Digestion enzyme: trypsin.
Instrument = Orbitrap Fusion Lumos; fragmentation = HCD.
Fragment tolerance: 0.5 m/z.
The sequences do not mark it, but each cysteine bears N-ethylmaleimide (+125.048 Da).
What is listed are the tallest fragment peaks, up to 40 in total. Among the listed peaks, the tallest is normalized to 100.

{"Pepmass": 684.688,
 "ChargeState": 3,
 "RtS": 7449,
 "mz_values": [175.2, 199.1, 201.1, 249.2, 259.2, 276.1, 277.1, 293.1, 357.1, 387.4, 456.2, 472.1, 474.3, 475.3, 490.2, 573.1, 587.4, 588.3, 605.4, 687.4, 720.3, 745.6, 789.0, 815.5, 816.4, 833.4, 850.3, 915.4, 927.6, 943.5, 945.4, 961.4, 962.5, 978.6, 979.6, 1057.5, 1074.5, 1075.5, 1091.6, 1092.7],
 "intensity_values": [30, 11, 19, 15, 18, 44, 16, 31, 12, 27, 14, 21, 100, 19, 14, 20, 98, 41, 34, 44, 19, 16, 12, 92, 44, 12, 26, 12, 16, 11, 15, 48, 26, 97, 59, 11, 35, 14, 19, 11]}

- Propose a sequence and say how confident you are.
  FQLTDCQIYEVLSVIR (very strong)

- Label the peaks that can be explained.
  175.2 y1; 276.1 b2; 387.4 y3; 456.2 y4-H2O; 474.3 y4; 475.3 y4 isotope; 490.2 b4; 587.4 y5; 588.3 y5 isotope; 605.4 b5; 815.5 y7; 816.4 y7 isotope; 833.4 b6 or b13(2+); 943.5 b7-H2O; 961.4 b7; 962.5 b7 isotope; 978.6 y8; 979.6 y8 isotope; 1057.5 b8-NH3; 1074.5 b8; 1075.5 b8 isotope; 1091.6 y9; 1092.7 y9 isotope

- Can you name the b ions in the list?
  b2, b4, b5, b7 and b8.

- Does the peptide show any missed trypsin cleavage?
  None present.